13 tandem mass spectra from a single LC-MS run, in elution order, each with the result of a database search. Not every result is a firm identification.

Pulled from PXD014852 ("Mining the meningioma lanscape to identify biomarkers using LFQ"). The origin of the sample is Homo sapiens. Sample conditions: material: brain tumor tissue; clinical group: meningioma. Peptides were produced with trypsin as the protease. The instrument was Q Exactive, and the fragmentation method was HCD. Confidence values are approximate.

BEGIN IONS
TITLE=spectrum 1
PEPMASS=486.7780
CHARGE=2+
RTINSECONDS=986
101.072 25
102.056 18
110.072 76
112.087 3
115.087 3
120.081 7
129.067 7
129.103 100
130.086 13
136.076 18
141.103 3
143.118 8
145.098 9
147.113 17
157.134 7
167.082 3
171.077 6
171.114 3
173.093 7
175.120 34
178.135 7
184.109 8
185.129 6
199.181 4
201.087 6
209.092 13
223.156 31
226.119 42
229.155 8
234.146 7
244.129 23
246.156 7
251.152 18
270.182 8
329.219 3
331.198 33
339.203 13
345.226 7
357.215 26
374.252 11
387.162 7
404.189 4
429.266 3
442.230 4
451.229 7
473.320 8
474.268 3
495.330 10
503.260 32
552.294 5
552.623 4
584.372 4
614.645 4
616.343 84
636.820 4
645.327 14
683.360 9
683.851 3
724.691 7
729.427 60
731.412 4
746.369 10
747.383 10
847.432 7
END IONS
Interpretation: DKIIVNDR
Assignment confidence: 90%
Modified residues: none
Order taken from the database: N6-D7
Labelled peaks:
175.120  y1
404.189  y3
503.260  y4
616.343  y5
729.427  y6
429.266  y7^2+
244.129  b2
357.215  b3
387.162  y3-NH3
226.119  b2-H2O
339.203  b3-H2O
329.219  a3
442.230  int(IVND)
112.087  immonium R-NH3

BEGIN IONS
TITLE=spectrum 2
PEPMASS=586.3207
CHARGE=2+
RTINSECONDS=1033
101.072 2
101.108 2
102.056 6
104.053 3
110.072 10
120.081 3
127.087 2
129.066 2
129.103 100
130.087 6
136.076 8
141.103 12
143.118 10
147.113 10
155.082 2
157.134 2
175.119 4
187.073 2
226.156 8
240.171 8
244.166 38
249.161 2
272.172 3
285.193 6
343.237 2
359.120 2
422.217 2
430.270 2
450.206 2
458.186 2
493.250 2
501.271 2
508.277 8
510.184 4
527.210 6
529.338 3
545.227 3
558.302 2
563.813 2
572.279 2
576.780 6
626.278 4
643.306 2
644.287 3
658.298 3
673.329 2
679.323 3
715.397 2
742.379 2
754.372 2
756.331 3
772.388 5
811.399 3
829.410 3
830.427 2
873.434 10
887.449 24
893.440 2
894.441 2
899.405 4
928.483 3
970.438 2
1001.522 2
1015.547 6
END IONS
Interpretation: (cam)-VKGDADVSVPK
Assignment confidence: 90%
Modified residues: carbamidomethylation on the N-terminus
Order taken from the database: A5-D6
Labelled peaks:
147.113  y1
244.166  y2
343.237  y3
430.270  y4
529.338  y5
715.397  y7
830.427  y8
887.449  y9
1015.547  y10
508.277  y10^2+
285.193  b2
643.306  b6
742.379  b7
829.410  b8
928.483  b9
130.087  y1-NH3
226.156  y2-H2O
626.278  b6-NH3
811.399  b8-H2O
129.103  a1
187.073  int(DA)
359.120  int(GDAD)
101.108  immonium K

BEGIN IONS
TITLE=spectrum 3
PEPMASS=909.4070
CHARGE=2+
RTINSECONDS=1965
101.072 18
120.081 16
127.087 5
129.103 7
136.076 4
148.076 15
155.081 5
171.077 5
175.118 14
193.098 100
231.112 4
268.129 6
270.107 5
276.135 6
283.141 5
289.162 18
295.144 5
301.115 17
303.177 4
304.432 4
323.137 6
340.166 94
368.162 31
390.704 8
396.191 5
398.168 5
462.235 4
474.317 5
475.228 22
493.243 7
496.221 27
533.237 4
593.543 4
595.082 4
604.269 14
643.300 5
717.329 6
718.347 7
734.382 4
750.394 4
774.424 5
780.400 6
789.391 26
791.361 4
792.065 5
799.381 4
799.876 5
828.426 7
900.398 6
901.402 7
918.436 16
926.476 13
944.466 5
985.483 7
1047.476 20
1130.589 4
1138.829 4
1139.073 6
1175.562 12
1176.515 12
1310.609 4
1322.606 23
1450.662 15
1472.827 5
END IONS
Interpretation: (cam)-YFQFQEEGKEGENR
Assignment confidence: 90%
Modified residues: carbamidomethylation on the N-terminus
Order taken from the database: G8-K9, G11-E12
Labelled peaks:
175.118  y1
289.162  y2
475.228  y4
604.269  y5
789.391  y7
918.436  y8
1047.476  y9
1322.606  y11
1450.662  y12
799.381  y13^2+
368.162  b2
496.221  b3
643.300  b4
900.398  b6
901.402  y8-NH3
717.329  y12-NH3^2+
193.098  a1
340.166  a2
276.135  int(FQ)
301.115  int(GEN)
533.237  int(QFQE)
101.072  immonium Q
120.081  immonium F
136.076  immonium Y
799.876  y13^2+ iso1

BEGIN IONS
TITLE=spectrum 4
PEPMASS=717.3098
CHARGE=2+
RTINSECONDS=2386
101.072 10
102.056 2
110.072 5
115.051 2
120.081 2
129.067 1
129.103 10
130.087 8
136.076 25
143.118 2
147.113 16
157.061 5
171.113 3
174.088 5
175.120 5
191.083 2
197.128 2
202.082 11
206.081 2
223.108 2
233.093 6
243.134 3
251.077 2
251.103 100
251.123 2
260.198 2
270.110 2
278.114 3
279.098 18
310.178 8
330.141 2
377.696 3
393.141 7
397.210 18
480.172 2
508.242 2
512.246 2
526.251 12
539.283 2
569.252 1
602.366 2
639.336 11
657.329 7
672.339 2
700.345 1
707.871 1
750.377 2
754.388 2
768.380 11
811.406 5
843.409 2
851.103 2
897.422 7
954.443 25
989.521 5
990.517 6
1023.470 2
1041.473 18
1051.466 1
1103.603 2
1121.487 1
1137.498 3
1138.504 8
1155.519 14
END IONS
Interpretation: DYNSGEELESYK
Assignment confidence: 99%
Modified residues: none
Order taken from the database: D1-Y2
Labelled peaks:
147.113  y1
310.178  y2
397.210  y3
526.251  y4
639.336  y5
768.380  y6
897.422  y7
954.443  y8
1041.473  y9
1155.519  y10
279.098  b2
393.141  b3
480.172  b4
129.103  y1-H2O
130.087  y1-NH3
508.242  y4-H2O
1023.470  y9-H2O
1137.498  y10-H2O
569.252  y10-H2O^2+
251.103  a2
174.088  int(NS-CO)
202.082  int(NS)
243.134  int(EL)
278.114  int(YN)
102.056  immonium E
136.076  immonium Y

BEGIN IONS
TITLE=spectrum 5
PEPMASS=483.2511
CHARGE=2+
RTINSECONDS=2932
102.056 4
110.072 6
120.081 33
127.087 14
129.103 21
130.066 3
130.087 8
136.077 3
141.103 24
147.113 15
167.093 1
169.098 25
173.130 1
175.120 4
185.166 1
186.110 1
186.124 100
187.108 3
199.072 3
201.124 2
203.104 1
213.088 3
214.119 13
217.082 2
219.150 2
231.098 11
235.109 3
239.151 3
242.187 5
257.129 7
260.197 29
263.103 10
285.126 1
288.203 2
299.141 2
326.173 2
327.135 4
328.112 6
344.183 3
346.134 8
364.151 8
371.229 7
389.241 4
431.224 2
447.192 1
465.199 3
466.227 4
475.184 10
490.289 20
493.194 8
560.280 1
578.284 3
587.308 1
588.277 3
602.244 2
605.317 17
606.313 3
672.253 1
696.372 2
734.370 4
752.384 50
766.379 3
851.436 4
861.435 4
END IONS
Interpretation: NVFDTELK
Assignment confidence: 99%
Modified residues: none
Order taken from the database: N1-V2
Labelled peaks:
147.113  y1
260.197  y2
389.241  y3
490.289  y4
605.317  y5
752.384  y6
214.119  b2
129.103  y1-H2O
130.087  y1-NH3
242.187  y2-H2O
371.229  y3-H2O
587.308  y5-H2O
734.370  y6-H2O
186.124  a2
199.072  int(DT-H2O)
203.104  int(TE-CO)
213.088  int(TE-H2O)
217.082  int(DT)
231.098  int(TE)
235.109  int(FD-CO)
263.103  int(FD)
326.173  int(TEL-H2O)
344.183  int(TEL)
364.151  int(FDT)
493.194  int(FDTE)
102.056  immonium E
120.081  immonium F

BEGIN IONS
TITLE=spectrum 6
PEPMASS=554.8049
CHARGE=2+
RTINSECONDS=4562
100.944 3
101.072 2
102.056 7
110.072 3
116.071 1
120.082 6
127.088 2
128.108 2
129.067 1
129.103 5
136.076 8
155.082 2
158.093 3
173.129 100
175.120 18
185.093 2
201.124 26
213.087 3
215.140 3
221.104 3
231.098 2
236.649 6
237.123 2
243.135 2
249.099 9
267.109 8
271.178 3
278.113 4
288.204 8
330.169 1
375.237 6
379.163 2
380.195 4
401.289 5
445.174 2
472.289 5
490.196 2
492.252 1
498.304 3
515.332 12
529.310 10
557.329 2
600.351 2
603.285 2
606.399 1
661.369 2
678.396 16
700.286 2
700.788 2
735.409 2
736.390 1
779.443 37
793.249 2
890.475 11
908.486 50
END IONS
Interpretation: SLETYNLLR
Assignment confidence: 99%
Modified residues: none
Order taken from the database: S1-L2
Labelled peaks:
175.120  y1
288.204  y2
401.289  y3
515.332  y4
678.396  y5
779.443  y6
908.486  y7
201.124  b2
330.169  b3
158.093  y1-NH3
271.178  y2-NH3
498.304  y4-NH3
661.369  y5-NH3
890.475  y7-H2O
173.129  a2
213.087  int(ET-H2O)
215.140  int(LE-CO)
231.098  int(ET)
243.135  int(LE)
278.113  int(YN)
379.163  int(TYN)
102.056  immonium E
136.076  immonium Y

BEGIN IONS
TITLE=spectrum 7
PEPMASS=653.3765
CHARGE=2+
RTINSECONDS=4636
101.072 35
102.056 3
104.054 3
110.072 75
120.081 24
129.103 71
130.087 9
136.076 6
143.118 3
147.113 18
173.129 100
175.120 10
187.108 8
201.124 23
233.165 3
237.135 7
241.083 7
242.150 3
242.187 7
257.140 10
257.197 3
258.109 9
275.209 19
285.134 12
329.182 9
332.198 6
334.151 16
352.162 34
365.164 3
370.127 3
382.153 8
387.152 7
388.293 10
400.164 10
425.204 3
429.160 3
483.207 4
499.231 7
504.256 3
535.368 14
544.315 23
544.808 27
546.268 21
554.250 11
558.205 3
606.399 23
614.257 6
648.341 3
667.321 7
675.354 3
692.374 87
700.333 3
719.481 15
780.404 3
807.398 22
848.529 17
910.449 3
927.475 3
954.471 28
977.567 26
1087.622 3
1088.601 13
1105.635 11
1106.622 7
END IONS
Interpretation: SLQEEIAFLKK
Assignment confidence: 99%
Modified residues: none
Order taken from the database: S1-L2
Labelled peaks:
147.113  y1
275.209  y2
388.293  y3
535.368  y4
606.399  y5
719.481  y6
848.529  y7
977.567  y8
1105.635  y9
201.124  b2
329.182  b3
129.103  y1-H2O
130.087  y1-NH3
257.197  y2-H2O
1087.622  y9-H2O
1088.601  y9-NH3
544.315  y9-H2O^2+
544.808  y9-NH3^2+
173.129  a2
332.198  int(IAF)
387.152  int(QEE)
101.072  immonium Q
102.056  immonium E
120.081  immonium F

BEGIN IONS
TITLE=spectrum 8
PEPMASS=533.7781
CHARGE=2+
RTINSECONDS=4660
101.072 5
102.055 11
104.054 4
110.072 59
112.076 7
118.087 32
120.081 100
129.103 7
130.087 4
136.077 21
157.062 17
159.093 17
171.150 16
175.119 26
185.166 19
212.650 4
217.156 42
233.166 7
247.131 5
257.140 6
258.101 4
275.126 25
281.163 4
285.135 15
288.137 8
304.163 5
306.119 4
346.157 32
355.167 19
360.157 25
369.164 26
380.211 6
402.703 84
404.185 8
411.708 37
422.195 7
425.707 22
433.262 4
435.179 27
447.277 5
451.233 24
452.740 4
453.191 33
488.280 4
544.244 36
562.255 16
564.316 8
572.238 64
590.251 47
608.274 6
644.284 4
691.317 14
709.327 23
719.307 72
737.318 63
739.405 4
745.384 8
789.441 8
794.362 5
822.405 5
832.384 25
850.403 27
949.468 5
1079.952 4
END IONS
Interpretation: EWHHFLVV
Assignment confidence: 95%
Modified residues: none
Order taken from the database: E1-H3
Labelled peaks:
118.087  y1
217.156  y2
453.191  b3
590.251  b4
737.318  b5
369.164  b5^2+
850.403  b6
425.707  b6^2+
949.468  b7
435.179  b3-H2O
572.238  b4-H2O
719.307  b5-H2O
360.157  b5-H2O^2+
102.055  a1
288.137  a2
562.255  a4
709.327  a5
822.405  a6
247.131  int(HH-CO)
257.140  int(HF-CO)
275.126  int(HH)
285.135  int(HF)
422.195  int(HHF)
608.274  int(WHHF)
110.072  immonium H
120.081  immonium F
159.093  immonium W

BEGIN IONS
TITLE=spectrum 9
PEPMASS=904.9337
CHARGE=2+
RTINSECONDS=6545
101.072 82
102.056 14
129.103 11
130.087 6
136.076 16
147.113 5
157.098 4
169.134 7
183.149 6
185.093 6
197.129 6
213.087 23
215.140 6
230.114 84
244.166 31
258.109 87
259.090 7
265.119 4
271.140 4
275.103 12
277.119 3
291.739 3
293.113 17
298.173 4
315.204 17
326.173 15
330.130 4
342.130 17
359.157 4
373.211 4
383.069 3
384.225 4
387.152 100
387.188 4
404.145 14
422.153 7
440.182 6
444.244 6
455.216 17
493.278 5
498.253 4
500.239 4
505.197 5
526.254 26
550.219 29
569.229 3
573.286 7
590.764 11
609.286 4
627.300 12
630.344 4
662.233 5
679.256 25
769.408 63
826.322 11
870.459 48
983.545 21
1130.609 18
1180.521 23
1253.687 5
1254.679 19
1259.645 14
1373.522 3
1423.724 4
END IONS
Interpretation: (cam)-AEEYEFLTPVEEAPK
Assignment confidence: 70%
Runners-up: something unlisted, 30%
Labelled peaks:
147.113  y1
244.166  y2
315.204  y3
444.244  y4
573.286  y5
769.408  y7
870.459  y8
983.545  y9
1130.609  y10
1259.645  y11
258.109  b2
387.152  b3
550.219  b4
679.256  b5
826.322  b6
129.103  y1-H2O
130.087  y1-NH3
298.173  y3-NH3
101.072  a1
230.114  a2
359.157  a3
169.134  int(PV-CO)
197.129  int(PV)
215.140  int(LT)
265.119  int(EY-CO)
275.103  int(EY-H2O)
277.119  int(EF)
293.113  int(EY)
326.173  int(PVE)
330.130  int(EEA)
404.145  int(EEY-H2O)
422.153  int(EEY)
440.182  int(YEF)
455.216  int(PVEE)
526.254  int(PVEEA)
569.229  int(EYEF)
102.056  immonium E
136.076  immonium Y

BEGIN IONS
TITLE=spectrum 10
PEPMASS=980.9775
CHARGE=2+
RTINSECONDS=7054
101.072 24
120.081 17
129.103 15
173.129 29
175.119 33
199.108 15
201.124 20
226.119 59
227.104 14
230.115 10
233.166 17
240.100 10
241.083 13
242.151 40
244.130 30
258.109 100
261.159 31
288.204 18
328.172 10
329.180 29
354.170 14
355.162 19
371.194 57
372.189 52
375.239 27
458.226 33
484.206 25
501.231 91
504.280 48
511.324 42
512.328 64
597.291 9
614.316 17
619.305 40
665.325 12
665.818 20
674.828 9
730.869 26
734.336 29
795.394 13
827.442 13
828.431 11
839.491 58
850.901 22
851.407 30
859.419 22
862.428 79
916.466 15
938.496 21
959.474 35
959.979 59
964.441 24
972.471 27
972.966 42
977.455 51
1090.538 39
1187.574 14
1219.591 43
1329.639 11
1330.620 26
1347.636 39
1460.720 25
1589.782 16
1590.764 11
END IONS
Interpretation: (carb)-SIQEIQELDKDDESLR
Assignment confidence: 90%
Modified residues: carbamylation on the N-terminus
Order taken from the database: S1-I2
Labelled peaks:
175.119  y1
288.204  y2
375.239  y3
504.280  y4
619.305  y5
734.336  y6
862.428  y7
977.455  y8
1090.538  y9
1219.591  y10
1347.636  y11
1460.720  y12
730.869  y12^2+
1589.782  y13
795.394  y13^2+
859.419  y14^2+
244.130  b2
372.189  b3
501.231  b4
614.316  b5
1329.639  y11-H2O
1330.620  y11-NH3
665.325  y11-H2O^2+
665.818  y11-NH3^2+
850.901  y14-NH3^2+
226.119  b2-H2O
355.162  b3-NH3
484.206  b4-NH3
597.291  b5-NH3
972.471  p-NH3^2+
173.129  int(SL-CO)
201.124  int(SL)
230.115  int(QE-CO)
240.100  int(QE-H2O)
242.151  int(IQ)
258.109  int(QE)
371.194  int(IQE)
101.072  immonium Q
851.407  y14-NH3^2+ iso1
972.966  p-NH3^2+ iso1

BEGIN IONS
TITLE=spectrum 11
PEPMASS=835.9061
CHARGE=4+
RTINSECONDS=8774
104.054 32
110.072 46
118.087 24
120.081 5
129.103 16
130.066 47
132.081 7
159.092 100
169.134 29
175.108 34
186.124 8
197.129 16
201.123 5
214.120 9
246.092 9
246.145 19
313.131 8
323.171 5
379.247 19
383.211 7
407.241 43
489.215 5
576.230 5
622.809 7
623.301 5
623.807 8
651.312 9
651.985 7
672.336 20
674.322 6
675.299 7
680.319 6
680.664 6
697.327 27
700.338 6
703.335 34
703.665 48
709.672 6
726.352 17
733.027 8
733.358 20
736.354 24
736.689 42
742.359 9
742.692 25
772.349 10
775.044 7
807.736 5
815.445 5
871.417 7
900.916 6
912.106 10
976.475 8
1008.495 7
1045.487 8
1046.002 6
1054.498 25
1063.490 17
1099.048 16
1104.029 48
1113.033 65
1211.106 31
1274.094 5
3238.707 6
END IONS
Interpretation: LGVHPLSC(cam)HGWVLGEHGDSSVPVWSGMNVAGV
Assignment confidence: 90%
Modified residues: carbamidomethylation on C8
Order taken from the database: L1-H4, P5-W11, L13-D18, P22-V23, W24-V29
Labelled peaks:
118.087  y1
175.108  y2
246.145  y3
407.241  b4
622.809  b11^2+
672.336  b12^2+
976.475  b18^2+
651.312  b18^3+
680.319  b19^3+
1063.490  b20^2+
1113.033  b21^2+
742.359  b21^3+
1211.106  b23^2+
807.736  b23^3+
1054.498  b20-H2O^2+
1104.029  b21-H2O^2+
379.247  a4
169.134  int(VP-CO)
186.124  int(NV-CO)
197.129  int(VP)
201.123  int(LS)
214.120  int(NV)
246.092  int(MN)
383.211  int(PVW)
104.054  immonium M
110.072  immonium H
159.092  immonium W

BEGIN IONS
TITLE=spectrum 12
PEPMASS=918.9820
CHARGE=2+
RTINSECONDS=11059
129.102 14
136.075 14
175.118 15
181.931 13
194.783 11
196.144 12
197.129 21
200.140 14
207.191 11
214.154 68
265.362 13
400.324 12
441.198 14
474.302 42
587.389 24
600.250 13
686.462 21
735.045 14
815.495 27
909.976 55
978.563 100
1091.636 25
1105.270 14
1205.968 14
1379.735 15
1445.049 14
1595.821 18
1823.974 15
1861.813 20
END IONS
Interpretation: QLTDC(cam)QIYEVLSVIR
Assignment confidence: 99%
Modified residues: carbamidomethylation on C5
Order taken from the database: Q1-L2, T3-D4, C5-Q6, S12-I14
Labelled peaks:
175.118  y1
474.302  y4
587.389  y5
686.462  y6
815.495  y7
978.563  y8
1091.636  y9
1379.735  y11
1595.821  y13
441.198  b4-NH3
600.250  b5-H2O
214.154  a2
909.976  p-H2O^2+
136.075  immonium Y

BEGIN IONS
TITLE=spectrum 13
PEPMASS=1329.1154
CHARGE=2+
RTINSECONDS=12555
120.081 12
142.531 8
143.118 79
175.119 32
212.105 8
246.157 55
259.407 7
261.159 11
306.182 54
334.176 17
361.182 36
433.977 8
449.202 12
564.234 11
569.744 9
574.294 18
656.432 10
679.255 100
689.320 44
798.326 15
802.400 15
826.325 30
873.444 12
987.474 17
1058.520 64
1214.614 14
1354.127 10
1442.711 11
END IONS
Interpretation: (cam)-IYDDDFFQNLDGVANALDNVDAR
Assignment confidence: 75%
Runners-up: something unlisted, 25%
Labelled peaks:
175.119  y1
246.157  y2
361.182  y3
574.294  y5
689.320  y6
802.400  y7
873.444  y8
987.474  y9
1058.520  y10
1214.614  y12
1442.711  y14
334.176  b2
449.202  b3
564.234  b4
679.255  b5
826.325  b6
143.118  a1
306.182  a2
798.326  a6
120.081  immonium F